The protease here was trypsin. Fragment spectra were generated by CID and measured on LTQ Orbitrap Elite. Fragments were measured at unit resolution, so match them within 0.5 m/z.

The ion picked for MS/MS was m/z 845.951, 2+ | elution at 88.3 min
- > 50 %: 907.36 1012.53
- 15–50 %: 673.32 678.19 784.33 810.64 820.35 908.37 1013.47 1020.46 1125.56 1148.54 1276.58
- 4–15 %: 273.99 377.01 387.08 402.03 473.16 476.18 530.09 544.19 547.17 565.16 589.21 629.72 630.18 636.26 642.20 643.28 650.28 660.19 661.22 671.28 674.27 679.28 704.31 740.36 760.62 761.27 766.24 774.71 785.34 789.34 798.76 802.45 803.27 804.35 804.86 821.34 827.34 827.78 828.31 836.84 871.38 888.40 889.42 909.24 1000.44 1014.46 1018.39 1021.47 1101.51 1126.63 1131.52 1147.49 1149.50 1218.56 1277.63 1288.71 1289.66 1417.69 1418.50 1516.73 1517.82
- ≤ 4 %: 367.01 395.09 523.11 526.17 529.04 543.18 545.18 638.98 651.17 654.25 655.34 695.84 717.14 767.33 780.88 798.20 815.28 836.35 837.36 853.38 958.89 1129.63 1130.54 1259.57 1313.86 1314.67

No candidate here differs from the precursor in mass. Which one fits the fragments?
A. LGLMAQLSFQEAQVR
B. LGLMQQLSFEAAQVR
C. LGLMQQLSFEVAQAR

Candidate B, LGLMQQLSFEAAQVR. In terms of matched b and y ions, the counts are 12 for A, 24 for B and 18 for C.

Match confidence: confident
Annotated peaks:
907.36  y8
1148.54  y10
1020.46  y9
820.35  y7
673.32  y6
784.33  b7
1276.58  y11
908.37  y8 M+1
544.19  y5
473.16  y4
402.03  y3
704.31  y12^2
1149.50  y10 M+1
1218.56  b11
1021.47  y9 M+1
1289.66  b12
671.28  b6
1417.69  b13
1277.63  y11 M+1
1516.73  b14
1131.52  y10-NH3
871.38  b8
1000.44  b9-H2O
674.27  y6 M+1
1517.82  b14 M+1
1147.49  b10
821.34  y7 M+1
785.34  b7 M+1
1418.50  b13 M+1
889.42  y8-H2O
766.24  b7-H2O
1018.39  b9
387.08  a4
789.34  y14^2
853.38  b8-H2O
545.18  y5 M+1
526.17  b5-NH3
1259.57  y11-NH3
655.34  y6-H2O
543.18  b5
654.25  b6-NH3